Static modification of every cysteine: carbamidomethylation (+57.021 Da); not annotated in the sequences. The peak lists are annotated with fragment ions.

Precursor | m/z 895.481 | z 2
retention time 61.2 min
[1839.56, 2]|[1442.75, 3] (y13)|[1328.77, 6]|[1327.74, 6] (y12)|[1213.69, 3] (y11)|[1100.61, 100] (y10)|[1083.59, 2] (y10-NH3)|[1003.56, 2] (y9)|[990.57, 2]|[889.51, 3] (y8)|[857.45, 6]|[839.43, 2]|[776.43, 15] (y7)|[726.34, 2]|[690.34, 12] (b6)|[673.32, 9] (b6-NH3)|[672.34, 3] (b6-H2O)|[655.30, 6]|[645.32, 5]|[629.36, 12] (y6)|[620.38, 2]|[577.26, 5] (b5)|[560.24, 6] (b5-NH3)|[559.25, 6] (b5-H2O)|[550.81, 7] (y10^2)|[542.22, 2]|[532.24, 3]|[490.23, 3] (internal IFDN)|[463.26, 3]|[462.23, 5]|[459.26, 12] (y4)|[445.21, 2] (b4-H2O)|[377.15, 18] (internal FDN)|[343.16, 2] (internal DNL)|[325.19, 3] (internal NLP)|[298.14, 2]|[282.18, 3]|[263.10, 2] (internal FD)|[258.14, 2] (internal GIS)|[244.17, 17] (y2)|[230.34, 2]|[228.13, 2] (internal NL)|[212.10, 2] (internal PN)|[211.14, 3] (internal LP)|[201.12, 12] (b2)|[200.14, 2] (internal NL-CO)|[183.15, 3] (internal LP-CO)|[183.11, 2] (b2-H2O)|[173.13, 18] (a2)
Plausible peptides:
#1 SIFDNLPNIFGISQPK (prob. 0.99)
Modified residues: none
Molecular formula: C83H128N20O24
Intensity explained: 85%
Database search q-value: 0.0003

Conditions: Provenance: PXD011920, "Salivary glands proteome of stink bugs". Recorded for this sample: material: salivary glands (mature females); extract: soluble protein, trypsin digest. For digestion, trypsin was used. The mass spectrometer used for acquisition was Q Exactive Plus.